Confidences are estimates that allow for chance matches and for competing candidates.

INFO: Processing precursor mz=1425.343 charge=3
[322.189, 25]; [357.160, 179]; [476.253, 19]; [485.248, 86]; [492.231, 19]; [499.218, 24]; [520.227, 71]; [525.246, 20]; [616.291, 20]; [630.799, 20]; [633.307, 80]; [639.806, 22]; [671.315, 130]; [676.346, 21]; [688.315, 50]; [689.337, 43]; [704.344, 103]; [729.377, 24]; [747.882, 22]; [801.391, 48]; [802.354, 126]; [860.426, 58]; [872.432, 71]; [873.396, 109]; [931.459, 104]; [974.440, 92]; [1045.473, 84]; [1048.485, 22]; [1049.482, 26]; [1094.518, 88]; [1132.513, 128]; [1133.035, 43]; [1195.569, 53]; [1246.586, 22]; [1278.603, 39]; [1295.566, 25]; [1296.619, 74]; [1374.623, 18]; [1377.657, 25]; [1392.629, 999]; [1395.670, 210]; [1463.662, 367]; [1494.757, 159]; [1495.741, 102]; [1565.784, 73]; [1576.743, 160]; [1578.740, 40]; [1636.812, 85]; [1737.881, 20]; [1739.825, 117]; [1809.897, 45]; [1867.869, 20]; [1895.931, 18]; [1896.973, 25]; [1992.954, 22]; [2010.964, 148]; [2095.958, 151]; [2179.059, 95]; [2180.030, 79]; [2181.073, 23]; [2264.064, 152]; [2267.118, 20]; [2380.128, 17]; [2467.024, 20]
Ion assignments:
y12+ 1392.629
y13+ 1463.662
b13+ 1395.670
internal PMQ 357.160
y14+ 1576.743
b14+ 1494.757
y20+ 2264.064
y18+ 2095.958
b20+ 2010.964
y5+ 671.315
y10+ 1132.513
y6+ 802.354
y15+ 1739.825
y7+ 873.396
b9+ 931.459
internal PMQYLA 704.344
b22+ 2179.059
y8+ 974.440
b10+ 1094.518
y3+ 485.248
b16+ 1636.812
y9+ 1045.473
internal PMQYL 633.307
b12+ 1296.619
b15+ 1565.784
b8+ 860.426
b11+ 1195.569
y12-NH3++ 688.315
b13-H2O++ 689.337
b12-H2O+ 1278.603
y11+ 1295.566
y2+ 322.189
b13-H2O+ 1377.657
b7+ 729.377
b14++ 747.882
b12-H2O++ 639.806
b20-H2O+ 1992.954
y18++ 1048.485
internal PAPMQ 525.246
b17+ 1737.881
y16+ 1867.869
internal QYLA 476.253
y12-H2O+ 1374.623
b19+ 1895.931
Best candidate: KLEETGAMAYTTVVAATASDPAPMQYLAPYSATAMGEYFR
Confidence in the match: firm
Modified residues: none; Formula: C190H289N45O61S3; Explained intensity: 86%; Backbone bonds with an ion: 28 of 39; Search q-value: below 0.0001; Protein match: ATP synthase subunit alpha (atpA, A1B8N8); Residues: 220-259; Observed mass: 4273.007 Da; Order not shown by the fragments: K1-A7, A18-S19, P21-A22, P23-M24, G36-E37, F39-R40

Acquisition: Derived from Paracoccus denitrificans PD1222. Sample conditions: strain: PD1222; material: cells; time: mid-exponential phase; extract: SDS lysate, tryptic peptides (SP3). Peptides were generated by digestion with trypsin. MS instrument: Q Exactive.